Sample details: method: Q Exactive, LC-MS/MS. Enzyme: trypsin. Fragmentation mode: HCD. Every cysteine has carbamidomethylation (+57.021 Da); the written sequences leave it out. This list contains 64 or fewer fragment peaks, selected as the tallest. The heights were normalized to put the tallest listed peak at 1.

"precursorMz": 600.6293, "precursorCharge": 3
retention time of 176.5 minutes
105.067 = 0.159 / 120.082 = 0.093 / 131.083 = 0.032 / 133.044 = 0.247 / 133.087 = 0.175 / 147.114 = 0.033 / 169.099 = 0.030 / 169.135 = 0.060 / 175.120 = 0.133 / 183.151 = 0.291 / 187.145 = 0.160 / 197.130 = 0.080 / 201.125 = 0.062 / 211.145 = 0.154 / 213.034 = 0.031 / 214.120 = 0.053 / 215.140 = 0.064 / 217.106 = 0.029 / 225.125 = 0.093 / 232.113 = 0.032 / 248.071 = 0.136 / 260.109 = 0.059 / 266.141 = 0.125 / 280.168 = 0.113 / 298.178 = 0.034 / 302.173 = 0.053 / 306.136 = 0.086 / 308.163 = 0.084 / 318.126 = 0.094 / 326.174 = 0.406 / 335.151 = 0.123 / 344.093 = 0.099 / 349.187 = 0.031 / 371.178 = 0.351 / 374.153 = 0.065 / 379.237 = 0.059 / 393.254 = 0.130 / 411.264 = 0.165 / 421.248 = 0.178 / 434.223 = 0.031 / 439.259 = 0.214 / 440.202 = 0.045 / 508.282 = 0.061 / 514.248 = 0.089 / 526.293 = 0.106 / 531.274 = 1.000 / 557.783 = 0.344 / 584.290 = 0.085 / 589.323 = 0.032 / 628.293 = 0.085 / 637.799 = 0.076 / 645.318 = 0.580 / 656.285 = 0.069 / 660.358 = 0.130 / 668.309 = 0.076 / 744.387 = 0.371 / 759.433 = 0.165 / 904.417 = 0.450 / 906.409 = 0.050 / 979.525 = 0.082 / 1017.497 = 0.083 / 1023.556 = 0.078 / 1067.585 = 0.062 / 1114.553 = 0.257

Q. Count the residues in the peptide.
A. Its length is 15 residues.

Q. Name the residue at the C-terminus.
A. Arginine, written R.

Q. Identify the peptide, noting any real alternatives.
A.
  [-17.0265]-QLTLSCPLCVNPVCR [99%]

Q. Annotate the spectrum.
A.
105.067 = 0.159 unknown / 120.082 = 0.093 unknown / 131.083 = 0.032 unknown / 133.044 = 0.247 immonium C(cam) / 133.087 = 0.175 unknown / 147.114 = 0.033 unknown / 169.099 = 0.030 unknown / 169.135 = 0.060 unknown / 175.120 = 0.133 y1 / 183.151 = 0.291 PL-CO internal / 187.145 = 0.160 LT-CO internal / 197.130 = 0.080 a2 / 201.125 = 0.062 LS internal / 211.145 = 0.154 PL internal / 213.034 = 0.031 unknown / 214.120 = 0.053 VN internal / 215.140 = 0.064 LT internal / 217.106 = 0.029 unknown / 225.125 = 0.093 b2 / 232.113 = 0.032 CV-CO internal / 248.071 = 0.136 SC internal / 260.109 = 0.059 CV internal / 266.141 = 0.125 y4²⁺ / 280.168 = 0.113 unknown / 298.178 = 0.034 a3 / 302.173 = 0.053 TLS internal / 306.136 = 0.086 unknown / 308.163 = 0.084 b3-H2O / 318.126 = 0.094 y2-NH3 / 326.174 = 0.406 b3 / 335.151 = 0.123 y2 / 344.093 = 0.099 unknown / 349.187 = 0.031 unknown / 371.178 = 0.351 CPL internal / 374.153 = 0.065 CVN internal / 379.237 = 0.059 unknown / 393.254 = 0.130 unknown / 411.264 = 0.165 a4 / 421.248 = 0.178 b4-H2O / 434.223 = 0.031 y3 / 439.259 = 0.214 b4 / 440.202 = 0.045 unknown / 508.282 = 0.061 b5-H2O / 514.248 = 0.089 y4-NH3 / 526.293 = 0.106 b5 / 531.274 = 1.000 y4 / 557.783 = 0.344 y9²⁺ / 584.290 = 0.085 PLCVN internal / 589.323 = 0.032 unknown / 628.293 = 0.085 y5-NH3 / 637.799 = 0.076 y10²⁺ / 645.318 = 0.580 y5 / 656.285 = 0.069 unknown / 660.358 = 0.130 unknown / 668.309 = 0.076 b6-H2O / 744.387 = 0.371 y6 / 759.433 = 0.165 unknown / 904.417 = 0.450 y7 / 906.409 = 0.050 unknown / 979.525 = 0.082 unknown / 1017.497 = 0.083 y8 / 1023.556 = 0.078 unknown / 1067.585 = 0.062 unknown / 1114.553 = 0.257 y9

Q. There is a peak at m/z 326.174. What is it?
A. The peak at m/z 326.174 is b3: the first 3 residues (QLT), charge 1+.